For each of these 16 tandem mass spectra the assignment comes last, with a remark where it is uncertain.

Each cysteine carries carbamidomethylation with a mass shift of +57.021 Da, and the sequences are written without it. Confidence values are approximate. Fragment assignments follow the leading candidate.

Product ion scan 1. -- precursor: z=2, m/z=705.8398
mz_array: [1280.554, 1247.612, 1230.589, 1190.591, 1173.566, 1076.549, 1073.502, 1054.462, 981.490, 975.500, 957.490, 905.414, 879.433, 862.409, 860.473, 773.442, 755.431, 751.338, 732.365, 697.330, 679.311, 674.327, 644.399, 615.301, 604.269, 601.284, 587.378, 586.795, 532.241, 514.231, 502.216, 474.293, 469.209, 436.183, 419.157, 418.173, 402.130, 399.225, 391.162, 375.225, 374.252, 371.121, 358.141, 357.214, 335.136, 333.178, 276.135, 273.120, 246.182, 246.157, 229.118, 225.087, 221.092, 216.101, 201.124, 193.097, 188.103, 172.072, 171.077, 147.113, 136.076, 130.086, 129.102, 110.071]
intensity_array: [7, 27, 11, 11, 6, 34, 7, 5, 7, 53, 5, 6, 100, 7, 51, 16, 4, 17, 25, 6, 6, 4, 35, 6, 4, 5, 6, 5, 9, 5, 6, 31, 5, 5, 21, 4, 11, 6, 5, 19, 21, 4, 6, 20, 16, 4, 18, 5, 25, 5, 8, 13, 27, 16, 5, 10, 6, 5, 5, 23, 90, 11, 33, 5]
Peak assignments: none
Peptide: none found
Neutral mass: 1409.665 Da

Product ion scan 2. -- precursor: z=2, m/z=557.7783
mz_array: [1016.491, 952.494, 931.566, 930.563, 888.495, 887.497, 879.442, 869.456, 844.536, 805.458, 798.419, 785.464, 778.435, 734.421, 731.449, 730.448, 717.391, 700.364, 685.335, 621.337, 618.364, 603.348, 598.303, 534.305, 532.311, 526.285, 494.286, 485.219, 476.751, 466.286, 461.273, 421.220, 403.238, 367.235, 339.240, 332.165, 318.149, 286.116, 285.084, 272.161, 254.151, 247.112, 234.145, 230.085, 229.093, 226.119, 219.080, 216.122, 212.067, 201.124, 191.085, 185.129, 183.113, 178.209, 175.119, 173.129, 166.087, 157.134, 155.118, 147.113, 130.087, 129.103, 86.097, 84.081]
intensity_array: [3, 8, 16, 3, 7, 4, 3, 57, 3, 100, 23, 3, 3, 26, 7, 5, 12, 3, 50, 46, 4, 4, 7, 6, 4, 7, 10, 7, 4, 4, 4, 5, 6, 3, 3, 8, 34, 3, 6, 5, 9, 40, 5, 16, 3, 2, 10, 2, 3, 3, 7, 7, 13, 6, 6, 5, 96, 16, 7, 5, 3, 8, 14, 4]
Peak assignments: none
Peptide: unassigned
Neutral mass: 1113.542 Da

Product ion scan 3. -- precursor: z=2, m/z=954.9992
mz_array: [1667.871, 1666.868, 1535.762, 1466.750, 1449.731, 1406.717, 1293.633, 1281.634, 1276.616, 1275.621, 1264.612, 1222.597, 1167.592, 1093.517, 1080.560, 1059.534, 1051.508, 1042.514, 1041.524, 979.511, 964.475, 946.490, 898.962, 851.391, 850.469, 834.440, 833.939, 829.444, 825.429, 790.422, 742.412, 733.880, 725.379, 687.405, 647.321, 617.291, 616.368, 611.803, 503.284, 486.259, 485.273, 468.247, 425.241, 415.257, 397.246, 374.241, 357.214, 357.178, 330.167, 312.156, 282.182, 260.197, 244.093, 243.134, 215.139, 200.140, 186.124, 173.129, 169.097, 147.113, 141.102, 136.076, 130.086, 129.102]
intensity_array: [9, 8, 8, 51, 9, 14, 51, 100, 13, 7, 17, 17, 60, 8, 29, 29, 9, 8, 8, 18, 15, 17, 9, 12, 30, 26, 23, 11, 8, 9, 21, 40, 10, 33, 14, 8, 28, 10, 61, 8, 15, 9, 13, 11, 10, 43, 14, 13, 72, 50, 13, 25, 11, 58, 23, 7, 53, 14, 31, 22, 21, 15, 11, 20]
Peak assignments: none
Peptide: not identified
Neutral mass: 1907.984 Da

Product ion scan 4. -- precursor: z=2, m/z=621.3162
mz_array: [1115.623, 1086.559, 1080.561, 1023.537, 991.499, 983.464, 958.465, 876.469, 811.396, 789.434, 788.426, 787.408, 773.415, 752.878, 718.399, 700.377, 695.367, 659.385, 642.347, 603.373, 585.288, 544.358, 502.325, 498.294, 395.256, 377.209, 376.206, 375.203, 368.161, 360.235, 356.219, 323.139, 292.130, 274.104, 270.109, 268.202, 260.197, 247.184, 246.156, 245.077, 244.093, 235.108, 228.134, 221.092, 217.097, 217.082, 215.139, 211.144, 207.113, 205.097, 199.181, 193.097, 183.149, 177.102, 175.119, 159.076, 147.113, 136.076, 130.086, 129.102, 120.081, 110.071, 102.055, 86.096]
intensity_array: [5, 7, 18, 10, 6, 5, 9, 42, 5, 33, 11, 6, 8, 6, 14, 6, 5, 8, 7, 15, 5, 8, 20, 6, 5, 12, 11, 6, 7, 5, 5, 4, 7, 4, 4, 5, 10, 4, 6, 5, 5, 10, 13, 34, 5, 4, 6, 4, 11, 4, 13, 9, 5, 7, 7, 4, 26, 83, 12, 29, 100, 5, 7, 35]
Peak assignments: none
Peptide: no confident match
Neutral mass: 1240.618 Da

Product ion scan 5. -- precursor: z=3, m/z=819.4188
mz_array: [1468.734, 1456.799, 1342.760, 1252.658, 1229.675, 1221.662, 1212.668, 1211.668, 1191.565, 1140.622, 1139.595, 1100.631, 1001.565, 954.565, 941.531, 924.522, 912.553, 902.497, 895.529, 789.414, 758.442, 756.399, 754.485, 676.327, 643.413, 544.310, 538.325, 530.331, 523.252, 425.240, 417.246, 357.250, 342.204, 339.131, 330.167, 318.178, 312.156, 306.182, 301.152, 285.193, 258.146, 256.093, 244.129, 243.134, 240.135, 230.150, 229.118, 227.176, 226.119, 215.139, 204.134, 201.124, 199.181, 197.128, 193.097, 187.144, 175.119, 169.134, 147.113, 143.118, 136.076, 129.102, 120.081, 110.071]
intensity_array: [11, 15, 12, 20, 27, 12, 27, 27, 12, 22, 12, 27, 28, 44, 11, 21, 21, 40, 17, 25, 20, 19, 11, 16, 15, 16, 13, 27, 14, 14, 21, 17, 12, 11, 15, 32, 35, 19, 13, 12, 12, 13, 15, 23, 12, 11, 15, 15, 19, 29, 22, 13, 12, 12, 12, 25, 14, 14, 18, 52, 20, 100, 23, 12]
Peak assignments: none
Peptide: unidentified
Neutral mass: 2455.235 Da

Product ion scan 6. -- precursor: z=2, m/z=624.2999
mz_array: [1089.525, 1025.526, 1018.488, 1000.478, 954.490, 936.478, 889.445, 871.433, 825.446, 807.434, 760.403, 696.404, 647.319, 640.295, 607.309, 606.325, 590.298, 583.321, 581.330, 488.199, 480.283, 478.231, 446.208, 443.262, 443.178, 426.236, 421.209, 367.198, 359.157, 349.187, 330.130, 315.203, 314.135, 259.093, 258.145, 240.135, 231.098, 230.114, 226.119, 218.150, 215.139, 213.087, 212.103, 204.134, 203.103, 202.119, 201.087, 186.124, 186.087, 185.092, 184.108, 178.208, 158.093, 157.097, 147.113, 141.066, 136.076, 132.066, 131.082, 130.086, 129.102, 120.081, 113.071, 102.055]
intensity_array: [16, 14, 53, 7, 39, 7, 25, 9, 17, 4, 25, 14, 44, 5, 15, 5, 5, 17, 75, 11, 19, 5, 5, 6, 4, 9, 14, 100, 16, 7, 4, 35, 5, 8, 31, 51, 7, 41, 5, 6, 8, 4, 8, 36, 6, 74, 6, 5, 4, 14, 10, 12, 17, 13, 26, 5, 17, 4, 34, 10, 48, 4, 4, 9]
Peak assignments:
ion	m/z
y_1	147.113
y_2	204.134
y_3	367.198
y_4	480.283
y_5	581.330
y_1-H2O	129.102
y_1-NH3	130.086
y_2-H2O	186.124
y_3-H2O	349.187
imm(E)	102.055
imm(Y)	136.076
Peptide: (ac)-LKES(ph)STIYGK, high, 85%; or (ac)-LKESS(ph)TIYGK, very low, 10%
The doubt is over which residue is modified.
Matched intensity: 30%; Neutral mass: 1246.585 Da; Residues whose order the peaks leave open: L1-S5

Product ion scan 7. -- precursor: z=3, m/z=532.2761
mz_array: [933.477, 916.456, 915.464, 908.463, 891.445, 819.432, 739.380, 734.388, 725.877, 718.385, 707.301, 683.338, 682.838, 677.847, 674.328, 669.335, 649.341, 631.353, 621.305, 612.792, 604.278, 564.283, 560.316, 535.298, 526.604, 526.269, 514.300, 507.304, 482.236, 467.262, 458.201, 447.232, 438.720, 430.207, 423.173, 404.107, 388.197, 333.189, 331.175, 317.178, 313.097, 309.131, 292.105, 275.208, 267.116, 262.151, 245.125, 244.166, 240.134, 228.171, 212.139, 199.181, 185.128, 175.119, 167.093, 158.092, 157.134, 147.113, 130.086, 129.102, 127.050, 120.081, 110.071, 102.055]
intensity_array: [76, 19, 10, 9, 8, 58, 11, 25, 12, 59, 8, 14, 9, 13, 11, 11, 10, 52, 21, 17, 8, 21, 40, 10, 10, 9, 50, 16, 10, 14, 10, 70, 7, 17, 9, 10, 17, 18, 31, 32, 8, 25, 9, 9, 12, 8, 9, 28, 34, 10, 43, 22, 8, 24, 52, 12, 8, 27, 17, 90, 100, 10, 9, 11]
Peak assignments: none
Peptide: none found
Neutral mass: 1593.806 Da

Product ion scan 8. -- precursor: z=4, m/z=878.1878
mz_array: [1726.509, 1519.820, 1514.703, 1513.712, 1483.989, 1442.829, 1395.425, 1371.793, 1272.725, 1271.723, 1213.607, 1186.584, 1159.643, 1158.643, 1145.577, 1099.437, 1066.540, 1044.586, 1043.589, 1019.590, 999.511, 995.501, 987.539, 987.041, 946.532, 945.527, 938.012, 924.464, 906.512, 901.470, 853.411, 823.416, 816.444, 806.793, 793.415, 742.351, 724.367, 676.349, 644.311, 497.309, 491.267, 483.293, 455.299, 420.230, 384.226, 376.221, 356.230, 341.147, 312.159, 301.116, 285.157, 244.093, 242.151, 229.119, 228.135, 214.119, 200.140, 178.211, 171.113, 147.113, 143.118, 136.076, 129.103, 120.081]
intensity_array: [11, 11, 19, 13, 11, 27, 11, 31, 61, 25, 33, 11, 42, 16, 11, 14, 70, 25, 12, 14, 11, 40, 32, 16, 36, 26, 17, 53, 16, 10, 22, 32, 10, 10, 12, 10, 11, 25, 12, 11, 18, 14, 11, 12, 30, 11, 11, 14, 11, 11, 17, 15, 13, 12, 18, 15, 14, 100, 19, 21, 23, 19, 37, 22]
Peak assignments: none
Peptide: not identified
Neutral mass: 3508.722 Da

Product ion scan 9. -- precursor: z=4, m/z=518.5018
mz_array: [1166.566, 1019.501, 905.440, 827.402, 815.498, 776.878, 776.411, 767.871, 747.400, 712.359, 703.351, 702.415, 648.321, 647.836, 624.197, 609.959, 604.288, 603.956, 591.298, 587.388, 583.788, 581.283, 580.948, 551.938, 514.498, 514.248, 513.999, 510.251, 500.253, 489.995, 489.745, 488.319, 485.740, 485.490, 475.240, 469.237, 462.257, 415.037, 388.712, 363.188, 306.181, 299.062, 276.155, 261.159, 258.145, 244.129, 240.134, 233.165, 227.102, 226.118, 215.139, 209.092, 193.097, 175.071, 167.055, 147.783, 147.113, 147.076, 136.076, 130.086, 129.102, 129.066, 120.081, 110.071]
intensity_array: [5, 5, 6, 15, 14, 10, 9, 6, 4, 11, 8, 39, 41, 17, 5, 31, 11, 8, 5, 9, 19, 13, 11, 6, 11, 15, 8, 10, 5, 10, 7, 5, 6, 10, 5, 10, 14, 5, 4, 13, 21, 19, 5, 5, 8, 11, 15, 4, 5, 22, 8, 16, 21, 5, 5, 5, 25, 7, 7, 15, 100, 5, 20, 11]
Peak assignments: none
Peptide: unassigned
Neutral mass: 2069.978 Da

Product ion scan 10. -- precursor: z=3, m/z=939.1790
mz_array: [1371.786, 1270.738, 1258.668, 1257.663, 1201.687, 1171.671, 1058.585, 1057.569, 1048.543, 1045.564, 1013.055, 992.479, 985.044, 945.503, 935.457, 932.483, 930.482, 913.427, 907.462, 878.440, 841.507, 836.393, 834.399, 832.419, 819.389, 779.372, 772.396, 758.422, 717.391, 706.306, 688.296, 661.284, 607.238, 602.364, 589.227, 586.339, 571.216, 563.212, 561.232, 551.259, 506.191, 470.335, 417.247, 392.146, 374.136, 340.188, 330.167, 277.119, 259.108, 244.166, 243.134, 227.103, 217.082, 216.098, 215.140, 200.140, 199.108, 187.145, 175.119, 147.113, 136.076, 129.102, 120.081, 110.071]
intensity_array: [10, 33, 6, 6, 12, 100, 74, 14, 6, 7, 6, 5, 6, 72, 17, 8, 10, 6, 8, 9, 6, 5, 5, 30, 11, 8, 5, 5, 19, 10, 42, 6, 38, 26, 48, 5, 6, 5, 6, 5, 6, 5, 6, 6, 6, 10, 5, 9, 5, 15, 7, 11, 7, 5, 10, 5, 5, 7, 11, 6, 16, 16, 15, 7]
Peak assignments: none
Peptide: unidentified
Neutral mass: 2814.515 Da

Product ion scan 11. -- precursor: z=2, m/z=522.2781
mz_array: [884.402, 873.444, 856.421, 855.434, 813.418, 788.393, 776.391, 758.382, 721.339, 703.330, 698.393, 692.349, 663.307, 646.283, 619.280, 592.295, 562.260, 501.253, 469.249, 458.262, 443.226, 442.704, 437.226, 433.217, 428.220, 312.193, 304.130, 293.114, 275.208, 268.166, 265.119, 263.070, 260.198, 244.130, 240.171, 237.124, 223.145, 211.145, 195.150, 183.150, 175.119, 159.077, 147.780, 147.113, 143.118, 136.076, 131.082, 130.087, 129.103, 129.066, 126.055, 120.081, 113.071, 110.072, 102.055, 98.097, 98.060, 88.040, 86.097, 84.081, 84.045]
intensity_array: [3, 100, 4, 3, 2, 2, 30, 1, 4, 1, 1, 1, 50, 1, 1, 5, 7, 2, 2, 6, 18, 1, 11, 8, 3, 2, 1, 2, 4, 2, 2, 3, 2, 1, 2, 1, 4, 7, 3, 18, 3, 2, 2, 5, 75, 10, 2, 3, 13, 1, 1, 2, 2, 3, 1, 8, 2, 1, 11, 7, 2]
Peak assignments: none
Peptide: unknown
Neutral mass: 1042.542 Da

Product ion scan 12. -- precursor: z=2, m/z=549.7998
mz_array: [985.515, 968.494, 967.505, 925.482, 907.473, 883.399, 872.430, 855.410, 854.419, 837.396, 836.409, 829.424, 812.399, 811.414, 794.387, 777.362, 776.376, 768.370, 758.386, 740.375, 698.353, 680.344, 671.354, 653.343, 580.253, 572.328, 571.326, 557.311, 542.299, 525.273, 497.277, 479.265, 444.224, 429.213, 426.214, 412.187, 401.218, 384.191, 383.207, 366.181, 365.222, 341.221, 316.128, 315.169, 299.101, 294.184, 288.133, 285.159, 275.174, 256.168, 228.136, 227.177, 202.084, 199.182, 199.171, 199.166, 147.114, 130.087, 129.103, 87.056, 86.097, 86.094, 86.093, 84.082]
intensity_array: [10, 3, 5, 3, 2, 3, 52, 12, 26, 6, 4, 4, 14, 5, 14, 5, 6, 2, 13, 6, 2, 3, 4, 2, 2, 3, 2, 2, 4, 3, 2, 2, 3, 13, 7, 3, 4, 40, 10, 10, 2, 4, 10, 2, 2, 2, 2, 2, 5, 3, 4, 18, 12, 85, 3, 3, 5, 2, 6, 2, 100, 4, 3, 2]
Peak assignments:
ion	m/z
y_1	147.114
y_6	758.386
y_7	872.430
y_8	985.515
b_2	227.177
b_3	341.221
y_1-H2O	129.103
y_1-NH3	130.087
y_6-H2O	740.375
y_7-H2O	854.419
y_7-NH3	855.410
y_8-H2O	967.505
y_8-NH3	968.494
a_2	199.182
int IN	228.136
imm(K-NH3)	84.082
imm(L/I)	86.097
imm(N)	87.056
Peptide: LINFIAS(ph)IK, very high, 99%
Matched intensity: 59%; Neutral mass: 1097.585 Da; Residues whose order the peaks leave open: F4-I8

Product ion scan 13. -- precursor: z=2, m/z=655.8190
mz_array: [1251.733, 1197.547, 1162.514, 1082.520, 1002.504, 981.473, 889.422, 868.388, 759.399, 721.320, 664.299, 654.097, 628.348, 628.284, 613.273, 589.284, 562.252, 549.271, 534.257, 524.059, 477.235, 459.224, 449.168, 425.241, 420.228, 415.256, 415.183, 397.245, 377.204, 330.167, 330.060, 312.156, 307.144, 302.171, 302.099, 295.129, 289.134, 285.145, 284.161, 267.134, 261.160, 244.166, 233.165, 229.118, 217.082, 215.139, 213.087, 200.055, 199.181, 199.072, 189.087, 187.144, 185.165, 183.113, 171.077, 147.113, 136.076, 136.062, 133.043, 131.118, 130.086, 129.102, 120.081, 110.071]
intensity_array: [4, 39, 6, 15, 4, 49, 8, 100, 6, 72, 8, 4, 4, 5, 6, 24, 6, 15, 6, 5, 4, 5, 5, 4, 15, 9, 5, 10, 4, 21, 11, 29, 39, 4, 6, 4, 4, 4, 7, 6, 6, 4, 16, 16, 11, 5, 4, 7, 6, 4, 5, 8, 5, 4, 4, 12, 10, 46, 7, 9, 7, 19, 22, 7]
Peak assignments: none
Peptide: no reliable match
Neutral mass: 1309.623 Da

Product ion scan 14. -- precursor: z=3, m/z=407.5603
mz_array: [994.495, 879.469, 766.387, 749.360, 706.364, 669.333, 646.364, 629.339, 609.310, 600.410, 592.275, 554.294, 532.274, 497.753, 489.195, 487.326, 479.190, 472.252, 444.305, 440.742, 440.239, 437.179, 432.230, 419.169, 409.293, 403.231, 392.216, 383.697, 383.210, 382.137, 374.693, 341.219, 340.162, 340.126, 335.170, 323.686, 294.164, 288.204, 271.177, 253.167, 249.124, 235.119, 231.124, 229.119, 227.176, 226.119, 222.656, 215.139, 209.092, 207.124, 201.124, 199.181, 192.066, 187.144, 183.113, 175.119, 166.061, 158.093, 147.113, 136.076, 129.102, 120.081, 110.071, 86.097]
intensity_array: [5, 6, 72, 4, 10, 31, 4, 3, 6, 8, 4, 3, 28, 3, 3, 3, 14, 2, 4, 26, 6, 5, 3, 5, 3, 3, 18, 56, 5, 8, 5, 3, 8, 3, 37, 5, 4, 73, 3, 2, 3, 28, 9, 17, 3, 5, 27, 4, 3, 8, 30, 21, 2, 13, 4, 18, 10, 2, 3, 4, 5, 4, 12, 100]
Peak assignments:
ion	m/z
y_1	147.113
y_6	669.333
y_6^2	335.170
y_7	766.387
y_7^2	383.697
y_8	879.469
y_8^2	440.239
b_2	229.119
y_1-H2O	129.102
y_7-NH3	749.360
y_7-H2O^2	374.693
a_2	201.124
int LL-CO	199.181
int LL	227.176
imm(L/I)	86.097
Peptide: VELLPGS(ph)LKGK, high, 95%
Matched intensity: 48%; Neutral mass: 1219.659 Da; Residues whose order the peaks leave open: V1-E2, G6-G10

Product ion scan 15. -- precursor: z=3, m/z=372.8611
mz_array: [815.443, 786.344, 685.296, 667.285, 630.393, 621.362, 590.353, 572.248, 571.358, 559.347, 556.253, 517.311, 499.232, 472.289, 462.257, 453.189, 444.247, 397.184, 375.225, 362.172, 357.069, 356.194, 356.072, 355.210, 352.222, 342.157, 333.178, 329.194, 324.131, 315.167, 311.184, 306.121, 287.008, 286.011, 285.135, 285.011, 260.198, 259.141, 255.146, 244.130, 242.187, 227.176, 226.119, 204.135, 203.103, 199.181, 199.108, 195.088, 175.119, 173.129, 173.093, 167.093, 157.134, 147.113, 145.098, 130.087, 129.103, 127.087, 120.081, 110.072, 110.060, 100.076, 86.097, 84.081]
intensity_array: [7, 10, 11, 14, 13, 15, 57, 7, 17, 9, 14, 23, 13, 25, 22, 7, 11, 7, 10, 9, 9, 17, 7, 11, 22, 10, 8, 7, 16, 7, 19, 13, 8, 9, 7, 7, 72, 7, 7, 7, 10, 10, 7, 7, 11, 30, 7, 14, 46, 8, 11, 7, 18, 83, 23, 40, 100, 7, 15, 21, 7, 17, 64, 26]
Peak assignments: none
Peptide: no reliable match
Neutral mass: 1115.561 Da

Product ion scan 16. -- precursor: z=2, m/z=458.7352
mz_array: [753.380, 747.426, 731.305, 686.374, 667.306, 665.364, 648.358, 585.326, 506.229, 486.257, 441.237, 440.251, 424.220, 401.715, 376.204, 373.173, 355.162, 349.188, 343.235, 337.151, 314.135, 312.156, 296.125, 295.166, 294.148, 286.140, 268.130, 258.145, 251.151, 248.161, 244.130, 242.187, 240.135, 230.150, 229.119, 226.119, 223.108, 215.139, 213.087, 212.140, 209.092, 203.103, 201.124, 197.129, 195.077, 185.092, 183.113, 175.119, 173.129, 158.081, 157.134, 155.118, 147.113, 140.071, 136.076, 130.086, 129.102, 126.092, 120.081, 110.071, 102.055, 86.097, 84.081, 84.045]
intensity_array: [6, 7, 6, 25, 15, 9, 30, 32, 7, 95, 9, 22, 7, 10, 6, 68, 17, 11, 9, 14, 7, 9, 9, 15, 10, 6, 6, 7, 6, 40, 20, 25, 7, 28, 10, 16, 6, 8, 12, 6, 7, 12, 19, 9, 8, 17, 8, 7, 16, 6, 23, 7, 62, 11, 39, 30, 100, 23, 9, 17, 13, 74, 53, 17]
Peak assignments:
ion	m/z
y_1	147.113
y_2	294.148
b_2	230.150
b_3	343.235
y_1-H2O	129.102
y_1-NH3	130.086
b_2-H2O	212.140
imm(K-NH3)	84.081
imm(L/I)	86.097
Peptide: KTLIS(ph)M(ox)K, moderate, 80%; or KT(ph)LISM(ox)K, very low, 20%
The doubt is over which residue is modified.
Neutral mass: 915.456 Da

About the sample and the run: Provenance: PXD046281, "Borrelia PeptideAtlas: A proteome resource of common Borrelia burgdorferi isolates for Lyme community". Sample from Borreliella burgdorferi.